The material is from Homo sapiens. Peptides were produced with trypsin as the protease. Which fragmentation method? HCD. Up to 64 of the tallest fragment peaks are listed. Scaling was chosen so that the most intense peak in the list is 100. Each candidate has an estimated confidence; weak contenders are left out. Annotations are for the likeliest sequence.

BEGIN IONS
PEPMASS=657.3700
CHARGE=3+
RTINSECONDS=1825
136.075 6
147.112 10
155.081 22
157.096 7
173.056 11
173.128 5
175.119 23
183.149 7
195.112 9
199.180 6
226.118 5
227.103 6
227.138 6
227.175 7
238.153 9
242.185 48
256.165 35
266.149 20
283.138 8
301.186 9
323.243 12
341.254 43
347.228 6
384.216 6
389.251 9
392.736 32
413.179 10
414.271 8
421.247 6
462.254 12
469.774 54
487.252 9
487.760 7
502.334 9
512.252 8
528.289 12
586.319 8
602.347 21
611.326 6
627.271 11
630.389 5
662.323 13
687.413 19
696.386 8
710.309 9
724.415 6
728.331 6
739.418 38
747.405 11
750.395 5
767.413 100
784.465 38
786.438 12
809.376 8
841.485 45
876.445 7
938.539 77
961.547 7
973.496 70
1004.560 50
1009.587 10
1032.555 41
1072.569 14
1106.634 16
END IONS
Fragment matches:
- 175.119: y1
- 389.251: y3
- 502.334: y4
- 630.389: y5
- 687.413: y6
- 784.465: y7
- 392.736: y7++
- 841.485: y8
- 421.247: y8++
- 938.539: y9
- 469.774: y9++
- 1009.587: y10
- 1106.634: y11
- 602.347: y12++
- 157.096: b1
- 528.289: b4
- 696.386: b6
- 767.413: b7
- 384.216: b7++
- 1032.555: b10
- 750.395: b7-NH3
- 739.418: a7
- 1004.560: a10
- 155.081: internal PG
- 195.112: internal PP
- 226.118: internal APG
- 266.149: internal APP
- 283.138: internal PGQ
ID: [+43.0058]-LQSRPAAPPAPGPGQLTLR
P(correct): 0.99
Other contenders: none found
Molecular formula: C86H144N28O25; Calculated monoisotopic mass: 1969.0857 Da; Error: +1.2 ppm; Share of listed intensity explained: 60%; Residues whose order the peaks leave open: Q2-R4, P5-A6, T17-L18